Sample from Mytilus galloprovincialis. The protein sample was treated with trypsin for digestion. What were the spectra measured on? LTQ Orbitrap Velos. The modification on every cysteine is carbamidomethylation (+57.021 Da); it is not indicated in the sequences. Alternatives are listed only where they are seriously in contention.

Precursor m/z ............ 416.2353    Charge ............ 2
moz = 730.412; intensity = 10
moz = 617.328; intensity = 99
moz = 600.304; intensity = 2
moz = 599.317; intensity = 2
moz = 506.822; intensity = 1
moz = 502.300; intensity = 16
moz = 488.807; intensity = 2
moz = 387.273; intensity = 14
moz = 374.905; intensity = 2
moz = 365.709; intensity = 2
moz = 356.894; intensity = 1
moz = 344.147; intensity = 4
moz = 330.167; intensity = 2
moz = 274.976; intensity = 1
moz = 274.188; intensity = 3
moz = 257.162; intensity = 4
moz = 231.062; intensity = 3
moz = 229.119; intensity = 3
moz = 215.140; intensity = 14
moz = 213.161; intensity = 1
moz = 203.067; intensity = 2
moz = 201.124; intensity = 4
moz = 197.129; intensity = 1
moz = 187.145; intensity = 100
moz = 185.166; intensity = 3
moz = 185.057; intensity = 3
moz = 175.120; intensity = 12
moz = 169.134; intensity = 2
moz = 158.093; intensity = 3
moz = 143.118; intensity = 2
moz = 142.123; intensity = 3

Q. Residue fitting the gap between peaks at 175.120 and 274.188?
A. The gap amounts to 99.068; the matching residue is valine (V) at residue mass 99.068.

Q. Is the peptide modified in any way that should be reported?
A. No modifications to list.

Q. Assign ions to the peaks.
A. 175.120: y1; 274.188: y2; 387.273: y3; 502.300: y4; 617.328: y5; 730.412: y6; 365.709: y6 2+; 215.140: b2; 330.167: b3; 158.093: y1-NH3; 257.162: y2-NH3; 599.317: y5-H2O; 600.304: y5-NH3; 197.129: b2-H2O; 187.145: a2; 185.166: internal-LV-CO; 201.124: internal-LD-CO; 203.067: internal-DD-CO; 213.161: internal-LV; 229.119: internal-LD; 231.062: internal-DD; 344.147: internal-LDD

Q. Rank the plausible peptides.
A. TLDDLVR
Est. probability: 0.99